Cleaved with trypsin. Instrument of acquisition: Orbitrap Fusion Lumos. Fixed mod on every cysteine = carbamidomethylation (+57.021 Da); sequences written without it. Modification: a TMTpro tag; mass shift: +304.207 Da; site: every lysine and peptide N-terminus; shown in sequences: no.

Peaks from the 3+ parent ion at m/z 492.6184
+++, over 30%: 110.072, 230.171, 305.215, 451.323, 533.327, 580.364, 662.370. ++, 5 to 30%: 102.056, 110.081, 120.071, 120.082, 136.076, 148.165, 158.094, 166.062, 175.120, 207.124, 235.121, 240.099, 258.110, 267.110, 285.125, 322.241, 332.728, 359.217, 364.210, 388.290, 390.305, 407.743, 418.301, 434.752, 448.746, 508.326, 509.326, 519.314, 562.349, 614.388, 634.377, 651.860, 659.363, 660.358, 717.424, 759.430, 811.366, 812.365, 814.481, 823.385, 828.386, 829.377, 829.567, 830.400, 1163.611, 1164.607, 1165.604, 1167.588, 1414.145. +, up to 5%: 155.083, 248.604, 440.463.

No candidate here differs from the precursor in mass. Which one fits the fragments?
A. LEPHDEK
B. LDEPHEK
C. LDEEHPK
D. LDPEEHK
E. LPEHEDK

(B)

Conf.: very strong
Assigned peaks: 102.056 = imm E; 110.072 = imm H; 207.124 = int PH-CO; 235.121 = int PH; 267.110 = int HE; 305.215 = intact tag; 359.217 = y3++; 390.305 = a1; 407.743 = y4++; 418.301 = b1; 448.746 = b5++; 451.323 = y1; 533.327 = b2; 562.349 = y2-H2O; 580.364 = y2; 634.377 = a3; 662.370 = b3; 717.424 = y3; 759.430 = b4; 814.481 = y4